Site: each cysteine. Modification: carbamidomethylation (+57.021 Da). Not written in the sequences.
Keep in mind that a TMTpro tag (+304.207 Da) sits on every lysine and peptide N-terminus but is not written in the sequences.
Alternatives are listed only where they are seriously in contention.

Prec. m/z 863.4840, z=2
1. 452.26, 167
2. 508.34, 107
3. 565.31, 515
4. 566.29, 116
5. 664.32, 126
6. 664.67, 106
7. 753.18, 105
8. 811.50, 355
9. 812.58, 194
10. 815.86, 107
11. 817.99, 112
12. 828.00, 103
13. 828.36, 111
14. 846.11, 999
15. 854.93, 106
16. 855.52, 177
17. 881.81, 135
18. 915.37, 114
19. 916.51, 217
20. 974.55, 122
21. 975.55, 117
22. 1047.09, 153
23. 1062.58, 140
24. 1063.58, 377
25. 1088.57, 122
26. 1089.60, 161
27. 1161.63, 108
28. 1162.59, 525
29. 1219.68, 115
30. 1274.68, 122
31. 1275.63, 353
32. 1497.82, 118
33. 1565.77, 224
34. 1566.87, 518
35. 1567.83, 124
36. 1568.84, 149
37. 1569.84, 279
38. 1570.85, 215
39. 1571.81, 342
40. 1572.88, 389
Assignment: FWNYFVGGK (very strong)
Modifications: only the fixed ones
Matched intensity: 30%
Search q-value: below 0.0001
Species: Streptomyces formicae
Measured neutral mass: 1724.953 Da
Residues the ladder does not order: none
Assignments: y2+ 508.34, y3+ 565.31, y4+ 664.32, y5+ 811.50, y6+ 974.55, y7+ 1088.57, y8+ 1274.68, b1+ 452.26, b4+ 915.37, b5+ 1062.58, b6+ 1161.63, b8+ 1275.63, y3+ M+1 566.29, y5+ M+1 812.58

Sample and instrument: In terms of species, the sample is from Streptomyces formicae. Sample conditions: material: whole-cell biomass; medium: SFM agar; time: 5 days growth. The protease used was trypsin. Instrument: Orbitrap Eclipse (fragmentation by CID). The fragment scans are low resolution (about ±0.5 m/z).